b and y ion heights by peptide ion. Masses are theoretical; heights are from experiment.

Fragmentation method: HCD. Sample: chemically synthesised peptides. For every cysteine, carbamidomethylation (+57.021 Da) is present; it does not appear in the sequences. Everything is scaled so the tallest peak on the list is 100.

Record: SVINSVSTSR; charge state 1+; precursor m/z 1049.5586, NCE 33
175.119;100 y1+
187.108;25 b2+
300.192;33 b3+
414.235;34 b4+
450.231;24 y4+
501.267;59 b5+
636.331;32 y6+

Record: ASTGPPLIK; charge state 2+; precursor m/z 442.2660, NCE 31
147.113;39 y1+
159.076;33 b2+
260.197;16 y2+
284.197;40 y5++
312.708;6 y6++
363.231;5 y7++
373.281;3 y3+
470.334;34 y4+
567.386;82 y5+
624.408;100 y6+
725.456;48 y7+
812.488;10 y8+

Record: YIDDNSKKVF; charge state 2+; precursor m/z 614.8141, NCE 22
166.086;6 y1+
265.155;12 y2+
277.155;20 b2+
361.713;1 y6++
392.182;7 b3+
393.250;5 y3+
419.227;2 y7++
476.740;22 y8++
482.740;7 b8++
507.209;5 b4+
521.345;2 y4+
532.275;100 b9++
533.282;12 y9++
608.377;3 y5+
621.251;2 b5+
708.284;1 b6+
722.420;7 y6+
836.378;3 b7+
837.446;8 y7+
952.473;41 y8+
964.473;14 b8+
1063.542;3 b9+
1065.557;2 y9+